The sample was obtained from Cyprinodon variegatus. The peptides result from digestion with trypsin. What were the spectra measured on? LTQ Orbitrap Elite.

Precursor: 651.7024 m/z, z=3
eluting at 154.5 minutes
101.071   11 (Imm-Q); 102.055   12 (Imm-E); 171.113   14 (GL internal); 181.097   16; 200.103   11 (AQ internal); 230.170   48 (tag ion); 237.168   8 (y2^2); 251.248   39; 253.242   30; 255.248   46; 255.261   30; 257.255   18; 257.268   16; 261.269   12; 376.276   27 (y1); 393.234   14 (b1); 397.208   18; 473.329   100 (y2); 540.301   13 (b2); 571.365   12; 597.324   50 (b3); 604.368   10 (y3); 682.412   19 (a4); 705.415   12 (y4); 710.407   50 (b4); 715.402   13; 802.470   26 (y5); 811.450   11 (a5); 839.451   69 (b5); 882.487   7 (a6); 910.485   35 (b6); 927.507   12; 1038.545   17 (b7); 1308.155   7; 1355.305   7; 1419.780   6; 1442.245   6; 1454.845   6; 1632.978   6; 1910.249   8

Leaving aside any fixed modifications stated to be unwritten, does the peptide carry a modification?
Yes. What should be reported: a TMT 6/10/11-plex tag on the N-terminus and a TMT 6/10/11-plex tag on K13.

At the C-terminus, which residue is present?
Lysine, i.e. K.

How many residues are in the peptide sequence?
Its length is 13 residues.

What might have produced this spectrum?
(+229.16)-YFGLEAQLPTMPK(+229.16)
Reliability: 0.99
Alternative assignments: none

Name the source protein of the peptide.
MICOS complex subunit MIC13 (A0A3Q2EAH9), residues 58 to 70.

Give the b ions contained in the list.
b1, b2, b3, b4, b5, b6 and b7.

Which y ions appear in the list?
y1, y2, y3, y4 and y5.